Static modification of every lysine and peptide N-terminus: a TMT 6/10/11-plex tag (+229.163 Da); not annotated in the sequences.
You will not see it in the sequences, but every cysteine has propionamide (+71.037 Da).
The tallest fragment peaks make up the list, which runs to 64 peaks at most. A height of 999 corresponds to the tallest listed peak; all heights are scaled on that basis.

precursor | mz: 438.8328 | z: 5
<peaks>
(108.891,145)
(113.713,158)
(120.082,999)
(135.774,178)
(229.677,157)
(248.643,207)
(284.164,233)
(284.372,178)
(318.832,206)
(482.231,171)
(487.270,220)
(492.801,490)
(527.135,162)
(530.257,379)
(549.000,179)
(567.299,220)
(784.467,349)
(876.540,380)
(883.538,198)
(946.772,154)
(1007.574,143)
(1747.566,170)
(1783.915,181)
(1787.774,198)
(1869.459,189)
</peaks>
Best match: HEAFETDFTVHKDR (90%)
Modifications: only the fixed ones; Molecular formula: C92[13C]8H150N24[15N]2O29; Monoisotopic mass: 2189.1271 Da; Error: +0.2 ppm; Share of listed intensity explained: 49%; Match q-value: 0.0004; Source protein: Spectrin alpha chain, non-erythrocytic 1 (Sptan1, P16546); Organism: Mus musculus; Order not shown by the fragments: H1-E2, F4-D7, H11-R14
Fragment matches:
120.082 immonium F
492.801 y(6)^2
530.257 b(7)^2
784.467 y(4)
284.164 b(3)^2
567.299 b(3)
248.643 b(2)^2
883.538 y(5)

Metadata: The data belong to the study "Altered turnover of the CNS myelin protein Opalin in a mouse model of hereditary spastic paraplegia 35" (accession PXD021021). Derived from Mus musculus. Sample conditions: material: brain myelin; mixed conditions: wild type and FA2H knockout at 6, 13 and 17 months. Peptides were produced with trypsin as the protease. The instrument in this experiment was LTQ Orbitrap Velos. Fragment peaks have been charge-reduced to 1+ wherever their charge could be determined.